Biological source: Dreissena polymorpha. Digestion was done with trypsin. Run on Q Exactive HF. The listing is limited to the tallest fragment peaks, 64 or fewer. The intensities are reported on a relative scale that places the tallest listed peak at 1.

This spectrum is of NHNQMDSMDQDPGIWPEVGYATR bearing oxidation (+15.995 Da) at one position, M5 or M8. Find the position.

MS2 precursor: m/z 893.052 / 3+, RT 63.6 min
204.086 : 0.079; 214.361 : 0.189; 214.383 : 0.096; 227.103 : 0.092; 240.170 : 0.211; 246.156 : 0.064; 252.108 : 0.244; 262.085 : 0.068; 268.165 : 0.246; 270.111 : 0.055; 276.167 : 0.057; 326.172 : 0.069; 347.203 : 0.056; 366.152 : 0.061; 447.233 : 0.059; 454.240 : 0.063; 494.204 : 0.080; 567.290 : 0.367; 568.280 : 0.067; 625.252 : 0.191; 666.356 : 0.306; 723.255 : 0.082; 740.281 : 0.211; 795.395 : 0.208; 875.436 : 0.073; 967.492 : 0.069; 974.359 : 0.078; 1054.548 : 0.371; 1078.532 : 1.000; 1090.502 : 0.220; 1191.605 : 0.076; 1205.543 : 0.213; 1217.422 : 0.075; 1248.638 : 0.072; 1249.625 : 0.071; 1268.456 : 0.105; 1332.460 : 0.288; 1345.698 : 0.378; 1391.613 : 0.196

Position of the modification: M8. Written out: NHNQMDSM(ox)DQDPGIWPEVGYATR. For b5 at 625.252 and b6 at 740.281, M8 gives a match and placement on M5 gives none.

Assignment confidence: 98%
Peak labels: y2 276.167, y3 347.203, y5 567.290, y6 666.356, y7 795.395, y9 1078.532, y10 1191.605, y11 1248.638, y12 1345.698, b2 252.108, b3 366.152, b4 494.204, b5 625.252, b6 740.281, b8 974.359, b10 1217.422, b11 1332.460, y8-17 875.436, b6-17 723.255, b11-64 1268.456, internal PE 227.103, internal PGI 268.165, internal DPG 270.111, internal PEV 326.172